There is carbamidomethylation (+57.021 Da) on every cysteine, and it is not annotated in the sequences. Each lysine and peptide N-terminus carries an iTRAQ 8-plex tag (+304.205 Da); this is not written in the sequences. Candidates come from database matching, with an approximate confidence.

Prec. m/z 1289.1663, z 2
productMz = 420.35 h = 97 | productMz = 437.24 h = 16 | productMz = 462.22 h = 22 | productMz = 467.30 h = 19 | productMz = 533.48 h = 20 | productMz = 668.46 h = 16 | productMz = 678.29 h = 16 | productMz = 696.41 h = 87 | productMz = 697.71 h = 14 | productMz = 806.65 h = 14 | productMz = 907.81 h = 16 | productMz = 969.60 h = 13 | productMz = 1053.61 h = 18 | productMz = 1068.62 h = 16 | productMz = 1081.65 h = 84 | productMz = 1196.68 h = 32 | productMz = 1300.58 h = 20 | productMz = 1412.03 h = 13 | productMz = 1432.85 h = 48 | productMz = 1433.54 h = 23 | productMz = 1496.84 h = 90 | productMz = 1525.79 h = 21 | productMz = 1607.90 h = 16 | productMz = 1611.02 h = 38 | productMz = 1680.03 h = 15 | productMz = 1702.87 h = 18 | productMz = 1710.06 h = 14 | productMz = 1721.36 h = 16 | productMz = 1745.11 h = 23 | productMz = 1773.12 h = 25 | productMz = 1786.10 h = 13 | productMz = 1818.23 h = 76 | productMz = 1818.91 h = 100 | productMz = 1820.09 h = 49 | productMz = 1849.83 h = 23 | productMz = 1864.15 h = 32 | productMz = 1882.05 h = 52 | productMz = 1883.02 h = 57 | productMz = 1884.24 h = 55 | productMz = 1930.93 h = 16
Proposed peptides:
1. DLYPLM[Oxidation]NVDDLYGTLYVPR | 90%
Modifications: oxidation on M6
Precursor error: +1.6 ppm
Share of listed intensity explained: 44%
Bond coverage: 8 of 18
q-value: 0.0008
Labelled peaks: 1081.65 y_9, 1196.68 y_10, 1882.05 y_16, 420.35 b_1, 533.48 b_2, 696.41 b_3, 1053.61 b_6, 1496.84 b_10, 1773.12 b_12, 1930.93 b_14, 668.46 a_3, 1883.02 y_16 M+1

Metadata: The biological source of the sample is Rattus rattus. Conditions of this sample: material: INS-1E insulinoma cells; strain: INS-1E. Protease used: trypsin. MS/MS on LTQ Orbitrap Velos, fragmentation by CID. Fragment masses are of low resolution, good to about 0.5 m/z.